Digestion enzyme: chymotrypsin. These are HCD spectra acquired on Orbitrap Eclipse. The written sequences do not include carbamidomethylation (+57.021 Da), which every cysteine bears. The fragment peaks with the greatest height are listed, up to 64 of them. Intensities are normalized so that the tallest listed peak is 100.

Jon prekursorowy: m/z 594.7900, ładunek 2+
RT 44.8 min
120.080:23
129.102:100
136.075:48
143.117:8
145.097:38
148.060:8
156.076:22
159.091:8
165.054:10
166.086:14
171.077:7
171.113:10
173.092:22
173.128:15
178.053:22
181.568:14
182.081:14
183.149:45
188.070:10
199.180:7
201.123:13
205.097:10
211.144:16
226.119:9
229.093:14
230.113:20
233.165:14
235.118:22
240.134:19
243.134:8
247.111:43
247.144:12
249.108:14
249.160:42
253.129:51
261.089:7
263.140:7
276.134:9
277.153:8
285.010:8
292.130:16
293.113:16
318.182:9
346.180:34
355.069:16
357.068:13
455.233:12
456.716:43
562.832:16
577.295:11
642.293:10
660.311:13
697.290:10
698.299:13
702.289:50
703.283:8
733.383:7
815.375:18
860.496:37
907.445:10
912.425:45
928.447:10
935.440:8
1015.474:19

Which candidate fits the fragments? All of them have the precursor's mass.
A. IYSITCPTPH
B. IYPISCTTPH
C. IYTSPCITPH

It is B, IYPISCTTPH.

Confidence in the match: 0.99
Fragment ions:
m/z 136.08: immonium Y
m/z 156.08: y1+
m/z 235.12: y2-H2O+
m/z 249.16: a2+
m/z 253.13: y2+
m/z 277.15: b2+
m/z 455.23: y4+
m/z 456.72: y8++
m/z 702.29: y6+
m/z 815.38: y7+
m/z 912.43: y8+
m/z 1015.47: b9-H2O+